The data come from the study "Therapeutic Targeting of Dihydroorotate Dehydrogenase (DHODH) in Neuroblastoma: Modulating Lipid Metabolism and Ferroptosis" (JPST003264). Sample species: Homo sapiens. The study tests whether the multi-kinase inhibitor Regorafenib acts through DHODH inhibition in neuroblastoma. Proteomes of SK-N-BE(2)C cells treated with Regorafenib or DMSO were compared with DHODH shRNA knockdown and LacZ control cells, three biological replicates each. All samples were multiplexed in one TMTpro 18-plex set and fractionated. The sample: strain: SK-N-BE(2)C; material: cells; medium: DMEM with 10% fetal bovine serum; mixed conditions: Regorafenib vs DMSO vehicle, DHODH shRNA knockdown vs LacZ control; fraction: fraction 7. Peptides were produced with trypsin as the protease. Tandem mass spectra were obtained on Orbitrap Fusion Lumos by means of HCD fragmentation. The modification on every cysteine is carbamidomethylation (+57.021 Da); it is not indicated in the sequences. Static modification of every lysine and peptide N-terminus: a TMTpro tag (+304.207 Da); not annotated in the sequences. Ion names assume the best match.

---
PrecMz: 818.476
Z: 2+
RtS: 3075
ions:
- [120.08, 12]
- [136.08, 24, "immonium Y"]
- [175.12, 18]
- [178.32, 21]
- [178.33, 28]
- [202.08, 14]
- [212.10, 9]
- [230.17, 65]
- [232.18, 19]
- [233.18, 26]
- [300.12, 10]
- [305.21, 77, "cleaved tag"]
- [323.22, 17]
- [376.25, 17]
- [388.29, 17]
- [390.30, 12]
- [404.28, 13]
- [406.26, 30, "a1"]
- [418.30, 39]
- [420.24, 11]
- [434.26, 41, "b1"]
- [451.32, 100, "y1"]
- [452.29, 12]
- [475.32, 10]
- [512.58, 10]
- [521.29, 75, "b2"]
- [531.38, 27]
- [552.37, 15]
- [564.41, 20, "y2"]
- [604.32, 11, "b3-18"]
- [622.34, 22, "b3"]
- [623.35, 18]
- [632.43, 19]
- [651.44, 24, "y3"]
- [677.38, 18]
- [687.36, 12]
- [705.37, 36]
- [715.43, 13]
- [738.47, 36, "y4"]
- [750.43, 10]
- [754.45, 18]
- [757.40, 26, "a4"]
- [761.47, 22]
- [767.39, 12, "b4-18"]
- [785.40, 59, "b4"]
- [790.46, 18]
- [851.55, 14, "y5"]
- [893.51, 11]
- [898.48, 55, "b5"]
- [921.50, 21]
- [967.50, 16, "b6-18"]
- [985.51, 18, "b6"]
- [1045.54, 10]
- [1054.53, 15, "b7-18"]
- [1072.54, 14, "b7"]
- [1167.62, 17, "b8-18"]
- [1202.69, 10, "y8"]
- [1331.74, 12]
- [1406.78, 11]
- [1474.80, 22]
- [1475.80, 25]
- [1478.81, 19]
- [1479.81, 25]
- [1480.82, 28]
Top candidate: ESTYLSSLK
Certainty: confident, 99%
Modifications: only the fixed ones
Chemical formula: C61[13C]14H124N12[15N]4O23
Theoretical neutral mass: 1634.9376 Da
Bond coverage: 8 of 8
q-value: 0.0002
Protein's organism: Homo sapiens